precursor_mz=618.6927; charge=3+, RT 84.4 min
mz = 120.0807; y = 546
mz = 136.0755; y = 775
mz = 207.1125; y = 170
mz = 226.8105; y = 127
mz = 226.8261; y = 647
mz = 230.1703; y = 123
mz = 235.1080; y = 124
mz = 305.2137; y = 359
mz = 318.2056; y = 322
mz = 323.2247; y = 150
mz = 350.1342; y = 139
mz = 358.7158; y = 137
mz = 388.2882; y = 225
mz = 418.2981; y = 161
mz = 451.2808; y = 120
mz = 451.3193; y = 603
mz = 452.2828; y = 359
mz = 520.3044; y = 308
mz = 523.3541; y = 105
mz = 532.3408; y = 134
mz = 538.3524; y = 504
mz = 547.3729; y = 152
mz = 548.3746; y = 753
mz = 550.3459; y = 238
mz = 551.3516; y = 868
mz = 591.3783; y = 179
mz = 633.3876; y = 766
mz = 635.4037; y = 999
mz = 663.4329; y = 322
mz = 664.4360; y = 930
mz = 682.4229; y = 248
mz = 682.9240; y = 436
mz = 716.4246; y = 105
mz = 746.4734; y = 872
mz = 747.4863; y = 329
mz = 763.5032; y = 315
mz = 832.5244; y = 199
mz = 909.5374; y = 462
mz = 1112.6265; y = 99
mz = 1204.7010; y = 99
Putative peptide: [+304.2071]-TNLLYYFPSK[+304.2071] (0.99)
Modified residues: a TMTpro tag on the N-terminus and a TMTpro tag on K10
Calculated monoisotopic mass: 1853.0584 Da
Error: -1.2 ppm
Explained intensity: 45%
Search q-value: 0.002
Fragment ions:
| m/z | ion |
|---|---|
| 451.3193 | y1 |
| 538.3524 | y2 |
| 635.4037 | y3 |
| 318.2056 | y3(2+) |
| 520.3044 | b2 |
| 633.3876 | b3 |
| 746.4734 | b4 |
| 909.5374 | b5 |
| 120.0807 | imm F |
| 136.0755 | imm Y |
| 305.2137 | tag ion |

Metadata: Enzymatic digestion was performed using trypsin. Analysis was carried out on Orbitrap Fusion Lumos.